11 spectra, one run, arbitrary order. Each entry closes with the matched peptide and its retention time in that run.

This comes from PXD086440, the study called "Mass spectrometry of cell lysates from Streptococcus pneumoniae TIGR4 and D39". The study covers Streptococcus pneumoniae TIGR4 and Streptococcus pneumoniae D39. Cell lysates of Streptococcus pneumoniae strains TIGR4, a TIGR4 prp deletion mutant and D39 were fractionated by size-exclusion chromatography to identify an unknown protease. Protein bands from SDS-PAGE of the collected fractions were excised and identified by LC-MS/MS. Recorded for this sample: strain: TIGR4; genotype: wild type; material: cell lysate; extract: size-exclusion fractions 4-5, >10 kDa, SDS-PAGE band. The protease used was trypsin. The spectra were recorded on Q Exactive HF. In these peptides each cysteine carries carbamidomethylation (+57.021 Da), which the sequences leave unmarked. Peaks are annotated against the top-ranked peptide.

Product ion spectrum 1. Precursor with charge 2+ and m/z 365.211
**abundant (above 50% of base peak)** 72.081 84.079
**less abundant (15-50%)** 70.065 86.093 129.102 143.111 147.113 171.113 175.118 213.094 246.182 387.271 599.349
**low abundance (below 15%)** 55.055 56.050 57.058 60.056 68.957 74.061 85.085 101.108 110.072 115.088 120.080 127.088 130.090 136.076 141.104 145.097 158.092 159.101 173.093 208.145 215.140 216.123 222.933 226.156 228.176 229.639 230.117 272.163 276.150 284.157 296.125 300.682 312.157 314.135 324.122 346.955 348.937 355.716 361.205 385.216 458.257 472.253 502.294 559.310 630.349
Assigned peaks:
70.065	P immonium
72.081	V immonium
74.061	T immonium
101.108	K immonium
129.102	y1-H2O
147.113	y1
171.113	b2
246.182	y2
272.163	b3
296.125	int TPD-H2O
312.157	int PDV
314.135	int TPD
361.205	y3
458.257	y4
559.310	y5
630.349	y6
Likeliest peptide: VATPDVK
P(correct): 99%
tR = 14.4 min

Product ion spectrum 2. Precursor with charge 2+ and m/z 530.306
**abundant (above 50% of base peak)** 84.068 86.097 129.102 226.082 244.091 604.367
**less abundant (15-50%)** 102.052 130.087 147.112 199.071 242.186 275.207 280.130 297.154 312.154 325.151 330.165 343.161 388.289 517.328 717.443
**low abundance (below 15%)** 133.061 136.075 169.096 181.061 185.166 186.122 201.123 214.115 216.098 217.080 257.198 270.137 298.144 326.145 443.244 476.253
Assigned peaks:
86.097	L/I immonium
129.102	y1-H2O
130.087	y1-NH3
147.112	y1
199.071	int SE-H2O
201.123	int LS
216.098	a2
217.080	int SE
226.082	b2-H2O
242.186	int LK
244.091	b2
257.198	y2-H2O
275.207	y2
312.154	int LSE-H2O
325.151	b3-H2O
330.165	int LSE
343.161	b3
388.289	y3
517.328	y4
604.367	y5
717.443	y6
Likeliest peptide: ENVLSELKK
P(correct): 99%
tR = 46.4 min

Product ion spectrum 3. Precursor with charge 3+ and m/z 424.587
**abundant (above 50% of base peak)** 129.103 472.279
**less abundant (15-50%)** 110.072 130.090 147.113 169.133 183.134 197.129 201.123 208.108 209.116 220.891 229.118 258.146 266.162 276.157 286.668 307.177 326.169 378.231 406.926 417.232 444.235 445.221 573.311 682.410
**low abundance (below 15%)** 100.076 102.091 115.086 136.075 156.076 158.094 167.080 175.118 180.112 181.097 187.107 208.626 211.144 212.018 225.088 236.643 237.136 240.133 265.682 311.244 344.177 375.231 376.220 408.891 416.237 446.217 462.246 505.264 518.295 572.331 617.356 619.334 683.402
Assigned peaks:
110.072	H immonium
129.103	y1-H2O
147.113	y1
208.108	b2-H2O
236.643	y4^2+
258.146	y2-H2O
276.157	y2
286.668	b5-H2O^2+
307.177	b3-H2O
375.231	y3
444.235	b4-H2O
445.221	b4-NH3
462.246	b4
472.279	y4
572.331	b5-H2O
573.311	b5-NH3
682.410	y6
Likeliest peptide: QPVHKPLPVEK
P(correct): 99%
tR = 14.7 min

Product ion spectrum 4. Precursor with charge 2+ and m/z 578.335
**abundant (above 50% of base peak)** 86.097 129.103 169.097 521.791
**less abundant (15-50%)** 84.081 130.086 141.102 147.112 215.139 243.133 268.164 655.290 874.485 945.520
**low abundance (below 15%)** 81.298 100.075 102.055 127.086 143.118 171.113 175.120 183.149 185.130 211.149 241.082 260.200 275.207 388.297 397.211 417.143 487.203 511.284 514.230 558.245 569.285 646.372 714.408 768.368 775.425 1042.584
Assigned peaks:
84.081	K-NH3 immonium
86.097	L/I immonium
102.055	E immonium
129.103	y1-H2O
130.086	y1-NH3
141.102	int PA-CO
143.118	int AV-CO
147.112	y1
169.097	int PA
171.113	int AV
183.149	a2
215.139	int EI-CO
243.133	int EI
268.164	int PAV
275.207	y2
388.297	y3
487.203	int VEEE
521.791	y9^2+
646.372	y5
655.290	int PAVEEE
768.368	b7
775.425	y6
874.485	y7
945.520	y8
1042.584	y9
Likeliest peptide: IPAVEEEIKK
P(correct): 99%
tR = 50.6 min

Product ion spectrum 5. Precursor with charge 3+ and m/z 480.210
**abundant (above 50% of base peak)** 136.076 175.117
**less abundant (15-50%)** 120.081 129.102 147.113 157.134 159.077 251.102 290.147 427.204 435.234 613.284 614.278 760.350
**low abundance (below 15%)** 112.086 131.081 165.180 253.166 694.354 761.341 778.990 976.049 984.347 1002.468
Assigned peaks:
112.086	R-NH3 immonium
120.081	F immonium
131.081	a2
136.076	Y immonium
159.077	b2
175.117	y1
290.147	y2
427.204	y3
613.284	y4
760.350	y5
1002.468	y7
Likeliest peptide: TGDYNQFWHDR
P(correct): 99%
tR = 54.8 min

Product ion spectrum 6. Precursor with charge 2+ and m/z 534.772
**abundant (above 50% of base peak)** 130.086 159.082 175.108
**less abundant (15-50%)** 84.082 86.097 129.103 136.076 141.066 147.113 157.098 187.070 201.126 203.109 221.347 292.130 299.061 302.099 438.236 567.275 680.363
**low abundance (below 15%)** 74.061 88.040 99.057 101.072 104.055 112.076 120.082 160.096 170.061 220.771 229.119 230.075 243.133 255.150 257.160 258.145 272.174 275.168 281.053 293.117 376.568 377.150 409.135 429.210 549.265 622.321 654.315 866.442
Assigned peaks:
74.061	a1
84.082	K-NH3 immonium
86.097	L/I immonium
101.072	Q immonium
129.103	y1-H2O
130.086	y1-NH3
136.076	Y immonium
147.113	y1
175.108	a2
257.160	y2-H2O
258.145	y2-NH3
275.168	y2
438.236	y3
549.265	y4-H2O
567.275	y4
680.363	y5
866.442	y6
Likeliest peptide: TTWLEYQK
P(correct): 99%
tR = 58.0 min

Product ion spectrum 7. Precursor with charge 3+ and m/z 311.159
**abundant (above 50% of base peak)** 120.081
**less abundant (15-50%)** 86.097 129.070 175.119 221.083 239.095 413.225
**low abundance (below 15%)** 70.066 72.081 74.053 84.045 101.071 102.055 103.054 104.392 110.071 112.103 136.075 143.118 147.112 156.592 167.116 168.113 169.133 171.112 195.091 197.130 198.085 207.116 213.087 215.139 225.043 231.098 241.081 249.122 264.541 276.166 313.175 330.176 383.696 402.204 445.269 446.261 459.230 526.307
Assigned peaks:
84.045	E-H2O immonium
86.097	L/I immonium
102.055	E immonium
110.071	H immonium
120.081	F immonium
156.592	y2^2+
175.119	y1
207.116	y3^2+
215.139	int LT
249.122	a2
383.696	y6-H2O^2+
413.225	y3
526.307	y4
Likeliest peptide: FEELTHR
P(correct): 90%
tR = 39.9 min

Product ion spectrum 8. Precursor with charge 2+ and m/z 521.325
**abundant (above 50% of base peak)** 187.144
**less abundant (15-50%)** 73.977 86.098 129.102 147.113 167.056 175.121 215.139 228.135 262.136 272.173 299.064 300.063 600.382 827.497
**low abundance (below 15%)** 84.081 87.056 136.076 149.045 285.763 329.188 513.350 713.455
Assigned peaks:
84.081	K-NH3 immonium
86.098	L/I immonium
87.056	N immonium
175.121	y1
187.144	a2
215.139	b2
228.135	int LN
272.173	y2
329.188	b3
513.350	y4
600.382	y5
713.455	y6
827.497	y7
Likeliest peptide: TLNLSLKPR
P(correct): 99%
tR = 56.2 min

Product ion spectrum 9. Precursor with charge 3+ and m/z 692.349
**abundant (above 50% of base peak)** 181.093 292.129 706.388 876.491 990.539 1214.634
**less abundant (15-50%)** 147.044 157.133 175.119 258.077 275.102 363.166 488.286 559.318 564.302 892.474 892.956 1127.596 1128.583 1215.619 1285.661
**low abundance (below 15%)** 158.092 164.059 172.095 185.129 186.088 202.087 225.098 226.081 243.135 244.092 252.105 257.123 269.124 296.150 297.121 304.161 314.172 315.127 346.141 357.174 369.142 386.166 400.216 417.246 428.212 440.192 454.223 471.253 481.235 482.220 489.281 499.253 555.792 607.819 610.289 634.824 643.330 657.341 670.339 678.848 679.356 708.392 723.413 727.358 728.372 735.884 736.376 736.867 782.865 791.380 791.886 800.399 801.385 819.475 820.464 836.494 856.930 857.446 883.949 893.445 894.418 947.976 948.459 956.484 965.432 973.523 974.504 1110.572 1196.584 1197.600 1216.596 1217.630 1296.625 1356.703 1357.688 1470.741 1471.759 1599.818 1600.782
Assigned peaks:
157.133	int AI-CO
158.092	y1-NH3
175.119	y1
185.129	int AI
186.088	int NA
225.098	int SH
226.081	int EN-H2O
243.135	int IE
244.092	int EN
257.123	int NAA
275.102	b2-NH3
292.129	b2
297.121	int ENA-H2O
304.161	y2
314.172	int AIE
315.127	int ENA
346.141	b3-NH3
357.174	int IEN
363.166	b3
386.166	int ENAA
400.216	y3-NH3
417.246	y3
428.212	int AIEN
471.253	y4-NH3
488.286	y4
555.792	y10-NH3^2+
559.318	y5
564.302	y10^2+
607.819	y11^2+
634.824	y12-NH3^2+
643.330	y12^2+
670.339	y13-NH3^2+
678.848	y13^2+
679.356	y13^2+ iso1
706.388	y6
727.358	y14-NH3^2+
735.884	y14^2+
791.380	y15-H2O^2+
791.886	y15-NH3^2+
800.399	y15^2+
819.475	y7
856.930	y16^2+
876.491	y8
883.949	y17-NH3^2+
892.474	y17^2+
947.976	y18-NH3^2+
956.484	y18^2+
973.523	y9-NH3
990.539	y9
1110.572	y10-NH3
1127.596	y10
1197.600	y11-NH3
1214.634	y11
1285.661	y12
1356.703	y13
1470.741	y14
Likeliest peptide: YQAIENAASHNGIFAALER
P(correct): 99%
tR = 75.3 min

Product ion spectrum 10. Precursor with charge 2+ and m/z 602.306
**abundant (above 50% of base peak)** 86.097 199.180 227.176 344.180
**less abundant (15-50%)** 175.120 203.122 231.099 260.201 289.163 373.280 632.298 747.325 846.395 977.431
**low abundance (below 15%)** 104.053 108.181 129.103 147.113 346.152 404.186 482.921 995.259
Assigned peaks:
86.097	L/I immonium
104.053	M immonium
175.120	y1
199.180	a2
227.176	b2
289.163	y2
404.186	y3
632.298	y5
747.325	y6
846.395	y7
977.431	y8
Likeliest peptide: LIMVDLDDNR
P(correct): 99%
tR = 65.7 min

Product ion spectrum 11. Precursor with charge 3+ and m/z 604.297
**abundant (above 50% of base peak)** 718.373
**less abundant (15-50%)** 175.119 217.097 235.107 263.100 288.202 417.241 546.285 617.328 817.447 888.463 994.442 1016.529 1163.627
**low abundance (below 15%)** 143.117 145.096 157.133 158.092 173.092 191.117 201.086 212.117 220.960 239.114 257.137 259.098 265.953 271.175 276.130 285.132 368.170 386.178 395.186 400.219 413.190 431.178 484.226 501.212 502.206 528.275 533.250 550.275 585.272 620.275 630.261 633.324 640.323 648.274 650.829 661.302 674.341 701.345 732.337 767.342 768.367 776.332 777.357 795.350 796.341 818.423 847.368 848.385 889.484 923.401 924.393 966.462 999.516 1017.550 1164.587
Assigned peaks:
145.096	int TA-CO
158.092	y1-NH3
173.092	int TA
175.119	y1
201.086	int AE
235.107	a2
239.114	int TH
257.137	int HF-CO
263.100	b2
271.175	y2-NH3
285.132	int HF
288.202	y2
368.170	int FTH-H2O
386.178	int FTH
400.219	y3-NH3
413.190	int HFQ
417.241	y3
431.178	int TAEE
484.226	int HFQA
528.275	y4-H2O
533.250	int FTHF
546.285	y4
617.328	y5
630.261	b5-H2O
648.274	b5
650.829	y11^2+
701.345	y6-NH3
718.373	y6
795.350	b6
817.447	y7
888.463	y8
923.401	b7
994.442	b8
999.516	y9-NH3
1016.529	y9
1163.627	y10
Likeliest peptide: FDFTHFQAVTAEELR
P(correct): 99%
tR = 77.8 min